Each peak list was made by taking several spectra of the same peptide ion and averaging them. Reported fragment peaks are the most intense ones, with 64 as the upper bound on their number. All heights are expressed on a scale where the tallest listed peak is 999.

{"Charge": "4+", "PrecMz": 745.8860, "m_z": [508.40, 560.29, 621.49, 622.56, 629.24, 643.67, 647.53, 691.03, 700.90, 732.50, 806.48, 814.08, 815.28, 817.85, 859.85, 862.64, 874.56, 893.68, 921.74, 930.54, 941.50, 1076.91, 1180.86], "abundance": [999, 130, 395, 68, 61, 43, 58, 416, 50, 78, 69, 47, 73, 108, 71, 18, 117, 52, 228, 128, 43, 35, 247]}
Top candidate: (+304.21)-MDSHVYSDYVVPPSYDSLLGK(+304.21) (90%)
PTMs: an iTRAQ 8-plex tag on the N-terminus and an iTRAQ 8-plex tag on K21; Matched intensity: 65%; Backbone bonds with an ion: 5 of 20; Protein match: Biotin carboxylase, chloroplastic (CAC2, O04983); Location: 440-460; Stretches of unproven order: M1-V5, Y6-V11, P12-S14, Y15-L18, G20-K21
Peak assignments: 508.40: y2 | 621.49: y3 | 622.56: y3 isotope | 691.03: y10^2 | 874.56: b5 | 941.50: b14^2 | 1180.86: b18^2

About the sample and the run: The sample was sourced from Arabidopsis thaliana. Fragmentation: CID. The fragment scans are low resolution (about ±0.5 m/z).